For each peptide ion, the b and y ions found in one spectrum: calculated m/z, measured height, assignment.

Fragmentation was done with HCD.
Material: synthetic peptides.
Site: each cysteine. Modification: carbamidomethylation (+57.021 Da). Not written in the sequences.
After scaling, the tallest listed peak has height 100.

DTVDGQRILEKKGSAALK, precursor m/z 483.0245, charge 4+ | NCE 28
147.11	5	y1
217.08	14	b2
260.20	1	y2
316.15	1	b3
337.71	3	y7^2
401.76	5	y8^2
402.27	3	y4
438.61	1	y12^3
481.30	1	y13^3
500.31	19	y14^3
538.65	60	y15^3
546.32	4	y6
571.67	100	y16^3
605.35	4	y17^3
674.42	2	y7
749.96	1	y14^2
807.47	2	y15^2

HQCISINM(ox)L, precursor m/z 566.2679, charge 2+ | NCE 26
132.10	21	y1
266.12	16	b2
279.14	34	y2
393.18	27	y3
427.20	11	b7^2
500.72	100	b8^2
539.24	38	b4
626.27	27	b5
739.36	36	b6
853.40	86	b7
1000.43	28	b8

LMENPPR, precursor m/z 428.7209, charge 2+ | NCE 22
175.12	3	y1
245.13	30	b2
272.17	2	y2
306.66	2	y5^2
369.22	31	y3
372.18	8	y6^2
374.17	8	b3
483.27	29	y4
488.22	5	b4
612.31	100	y5
743.35	25	y6